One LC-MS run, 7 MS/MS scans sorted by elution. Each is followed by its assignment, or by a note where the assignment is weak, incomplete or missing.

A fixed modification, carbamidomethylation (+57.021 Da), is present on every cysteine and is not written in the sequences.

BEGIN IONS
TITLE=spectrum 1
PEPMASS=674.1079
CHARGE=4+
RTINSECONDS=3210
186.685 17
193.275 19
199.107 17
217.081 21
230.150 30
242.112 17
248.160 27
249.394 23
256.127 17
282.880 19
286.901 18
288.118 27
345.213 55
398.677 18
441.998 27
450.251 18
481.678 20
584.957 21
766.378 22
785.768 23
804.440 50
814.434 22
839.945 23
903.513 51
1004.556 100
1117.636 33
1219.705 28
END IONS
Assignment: GTTTKPVETTASEATTLTVETTKPTK (confidence 0.90)
Mods: none
Theoretical neutral mass: 2692.4018 Da
Bond coverage: 7 of 25
From protein: VWFD domain-containing protein (A0A671UB16)
Stretches of unproven order: G1-E8, T9-T16, E20-K23, T25-K26
Assigned peaks: 248.160 [y2]; 345.213 [y3]; 804.440 [y7]; 903.513 [y8]; 1004.556 [y9]; 1117.636 [y10]; 814.434 [b8]; 230.150 [y2-H2O]; 242.112 [b3-H2O]; 199.107 [int. PT]; 217.081 [int. SE]; 288.118 [int. ASE]

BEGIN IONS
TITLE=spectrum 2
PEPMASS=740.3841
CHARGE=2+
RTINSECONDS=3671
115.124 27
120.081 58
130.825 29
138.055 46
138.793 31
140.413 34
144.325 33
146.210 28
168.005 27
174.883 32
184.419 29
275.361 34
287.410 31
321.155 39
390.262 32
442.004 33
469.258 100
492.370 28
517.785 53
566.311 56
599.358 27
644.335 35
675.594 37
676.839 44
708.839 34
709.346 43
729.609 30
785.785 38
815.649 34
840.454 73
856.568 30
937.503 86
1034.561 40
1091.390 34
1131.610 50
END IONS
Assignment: SGGFPPPPVPSTPSR (confidence 0.90)
Mods: none
Theoretical neutral mass: 1478.7518 Da
Bond coverage: 5 of 14
From protein: WASP actin nucleation promoting factor (WAS, A0A671WDW1)
Stretches of unproven order: S1-F4, P8-V9, P10-R15
Assigned peaks: 644.335 [y6]; 840.454 [y8]; 937.503 [y9]; 469.258 [y9++]; 1034.561 [y10]; 517.785 [y10++]; 1131.610 [y11]; 566.311 [y11++]; 120.081 [F immonium]

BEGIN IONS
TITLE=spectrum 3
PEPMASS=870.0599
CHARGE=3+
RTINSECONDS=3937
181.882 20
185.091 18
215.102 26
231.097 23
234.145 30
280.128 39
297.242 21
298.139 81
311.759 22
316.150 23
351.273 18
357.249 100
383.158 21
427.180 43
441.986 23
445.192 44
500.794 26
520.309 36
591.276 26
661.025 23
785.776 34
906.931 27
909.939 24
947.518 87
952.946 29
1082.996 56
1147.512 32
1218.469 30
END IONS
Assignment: [Acetyl]-ATTEMESGSSDHGTLDPDSKYPLK (confidence 0.90)
Mods: acetylation on the N-terminus
Theoretical neutral mass: 2607.1646 Da
Bond coverage: 6 of 23
From protein: Density-regulated protein (DENR, A0A671UNI0)
Stretches of unproven order: A1-T2, M5-D16, P17-K20, P22-K24
Assigned peaks: 357.249 [y3]; 520.309 [y4]; 947.518 [y8]; 215.102 [b2]; 316.150 [b3]; 445.192 [b4]; 298.139 [b3-H2O]; 427.180 [b4-H2O]; 231.097 [int. TE]; 591.276 [int. PDSKY]

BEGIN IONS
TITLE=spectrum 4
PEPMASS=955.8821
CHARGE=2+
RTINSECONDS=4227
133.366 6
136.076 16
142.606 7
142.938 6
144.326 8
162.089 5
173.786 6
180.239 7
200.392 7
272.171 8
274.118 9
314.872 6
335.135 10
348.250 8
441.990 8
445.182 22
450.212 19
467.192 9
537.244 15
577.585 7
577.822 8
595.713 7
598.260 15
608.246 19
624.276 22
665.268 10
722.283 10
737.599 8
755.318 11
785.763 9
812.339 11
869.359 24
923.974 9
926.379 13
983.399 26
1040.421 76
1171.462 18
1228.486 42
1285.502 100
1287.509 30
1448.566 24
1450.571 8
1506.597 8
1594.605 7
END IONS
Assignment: NQAFYM[Oxidation]EEGEPYCEK (confidence 0.60); something else (confidence 0.40)
Assigned peaks: 1287.509 [y10]; 1450.571 [y11]; 624.276 [b5]; 136.076 [Y immonium]

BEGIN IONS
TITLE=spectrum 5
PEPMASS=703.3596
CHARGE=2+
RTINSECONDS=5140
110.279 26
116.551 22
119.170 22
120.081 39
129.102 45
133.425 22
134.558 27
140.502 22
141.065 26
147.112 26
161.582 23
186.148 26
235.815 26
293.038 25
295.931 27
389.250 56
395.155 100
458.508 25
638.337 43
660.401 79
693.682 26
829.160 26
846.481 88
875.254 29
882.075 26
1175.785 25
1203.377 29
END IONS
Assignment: EPADFWSALGGKK (confidence 0.90)
Mods: none
Theoretical neutral mass: 1404.7038 Da
Bond coverage: 4 of 12
From protein: Scinderin like b (scinlb, A0A671XT38)
Stretches of unproven order: E1-F5, S7-L9, G10-K12
Assigned peaks: 147.112 [y1]; 389.250 [y4]; 660.401 [y7]; 846.481 [y8]; 129.102 [y1-H2O]; 395.155 [b4-H2O]; 120.081 [F immonium]

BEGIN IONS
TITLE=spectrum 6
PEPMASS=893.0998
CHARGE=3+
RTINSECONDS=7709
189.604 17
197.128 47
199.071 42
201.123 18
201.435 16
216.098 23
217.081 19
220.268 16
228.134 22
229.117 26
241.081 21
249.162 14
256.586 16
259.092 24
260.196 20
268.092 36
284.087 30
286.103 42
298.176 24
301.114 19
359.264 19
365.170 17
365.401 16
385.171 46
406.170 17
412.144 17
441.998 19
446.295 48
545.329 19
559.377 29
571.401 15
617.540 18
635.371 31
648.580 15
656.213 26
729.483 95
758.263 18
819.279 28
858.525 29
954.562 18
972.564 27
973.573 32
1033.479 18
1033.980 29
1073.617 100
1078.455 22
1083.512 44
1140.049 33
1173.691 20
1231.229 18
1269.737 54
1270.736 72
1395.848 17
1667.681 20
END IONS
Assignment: GNEEENYQIDTDPVTNEGILSVIK (confidence 0.90)
Mods: none
Theoretical neutral mass: 2676.2766 Da
Bond coverage: 10 of 23
From protein: Cadherin 26, tandem duplicate 1 (A0A671W4A9)
Stretches of unproven order: G1-E3, E4-D12, P13-V14, G18-I19, I23-K24
Assigned peaks: 260.196 [y2]; 359.264 [y3]; 446.295 [y4]; 559.377 [y5]; 729.483 [y7]; 858.525 [y8]; 972.564 [y9]; 1073.617 [y10]; 1269.737 [y12]; 635.371 [y12++]; 301.114 [b3]; 954.562 [y9-H2O]; 284.087 [b3-NH3]; 412.144 [b4-H2O]; 656.213 [b6-NH3]; 819.279 [b7-NH3]; 298.176 [int. PVT]; 406.170 [int. NYQ]; 973.573 [y9 iso1]; 1270.736 [y12 iso1]

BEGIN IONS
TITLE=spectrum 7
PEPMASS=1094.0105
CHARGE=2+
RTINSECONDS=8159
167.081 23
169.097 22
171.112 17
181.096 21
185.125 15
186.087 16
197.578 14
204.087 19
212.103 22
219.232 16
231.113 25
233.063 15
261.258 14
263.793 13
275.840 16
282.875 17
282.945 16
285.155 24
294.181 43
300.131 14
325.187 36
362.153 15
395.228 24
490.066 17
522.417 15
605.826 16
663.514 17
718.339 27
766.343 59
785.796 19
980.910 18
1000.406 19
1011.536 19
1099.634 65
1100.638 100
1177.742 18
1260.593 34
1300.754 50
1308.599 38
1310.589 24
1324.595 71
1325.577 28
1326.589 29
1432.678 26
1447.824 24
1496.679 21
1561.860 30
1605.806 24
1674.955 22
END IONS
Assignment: FTMPTITAPNISM[Oxidation]PEMDFK (confidence 0.90)
Mods: oxidation on M13
Theoretical neutral mass: 2186.0098 Da
Bond coverage: 5 of 18
From protein: AHNAK nucleoprotein (AHNAK, A0A671VWS5)
Stretches of unproven order: F1-I6, T7-A8, P9-I11, S12-M13, P14-D17, F18-K19
Assigned peaks: 294.181 [y2]; 766.343 [y6]; 1000.406 [y8]; 1324.595 [y11]; 1496.679 [y13]; 1260.593 [y11-CH4SO]; 1432.678 [y13-CH4SO]; 231.113 [b2-H2O]; 362.153 [b3-H2O]

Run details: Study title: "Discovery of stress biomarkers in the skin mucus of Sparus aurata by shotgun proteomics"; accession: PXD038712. Organism: Sparus aurata. Digestion was done with trypsin. The instrument used was Q Exactive.